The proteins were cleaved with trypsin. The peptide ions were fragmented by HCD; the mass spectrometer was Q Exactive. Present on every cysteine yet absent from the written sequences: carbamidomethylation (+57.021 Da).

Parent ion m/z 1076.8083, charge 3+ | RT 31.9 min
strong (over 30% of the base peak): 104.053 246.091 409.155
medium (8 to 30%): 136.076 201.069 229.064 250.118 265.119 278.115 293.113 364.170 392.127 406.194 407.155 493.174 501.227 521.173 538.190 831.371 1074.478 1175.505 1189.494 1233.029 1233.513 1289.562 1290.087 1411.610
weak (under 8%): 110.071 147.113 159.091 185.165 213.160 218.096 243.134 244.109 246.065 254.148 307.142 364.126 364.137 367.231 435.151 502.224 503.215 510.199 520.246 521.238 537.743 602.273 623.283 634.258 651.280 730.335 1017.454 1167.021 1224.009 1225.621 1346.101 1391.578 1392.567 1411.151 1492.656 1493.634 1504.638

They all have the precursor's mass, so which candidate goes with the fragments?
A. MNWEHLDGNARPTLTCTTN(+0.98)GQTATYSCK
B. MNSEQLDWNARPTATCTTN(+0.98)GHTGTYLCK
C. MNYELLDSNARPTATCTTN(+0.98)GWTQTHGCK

Candidate C: MNYELLDSNARPTATCTTN(+0.98)GWTQTHGCK.

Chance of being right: 98%
Matched peaks: immonium M (104.053); immonium H (110.071); immonium Y (136.076); y_1 (147.113); immonium W (159.091); a_2 (218.096); b_2-NH3 (229.064); int(EL) (243.134); int(GW) (244.109); b_2 (246.091); int(NY-CO) (250.118); int(YE-CO) (265.119); int(NY) (278.115); int(YE) (293.113); y_2 (307.142); y_3 (364.170); b_3-NH3 (392.127); int(YEL) (406.194); int(NYE) (407.155); b_3 (409.155); y_4 (501.227); a_4 (510.199); b_4-NH3 (521.173); y_9^2 (537.743); b_4 (538.190); y_5 (602.273); a_5 (623.283); b_5-NH3 (634.258); b_5 (651.280); y_6 (730.335); y_7 (831.371); y_8 (1017.454); y_9 (1074.478); y_21-NH3^2 (1167.021); y_21^2 (1175.505); y_10 (1189.494); y_22-H2O^2 (1224.009); y_22^2 (1233.029); y_23^2 (1289.562); y_24^2 (1346.101); y_12 (1391.578)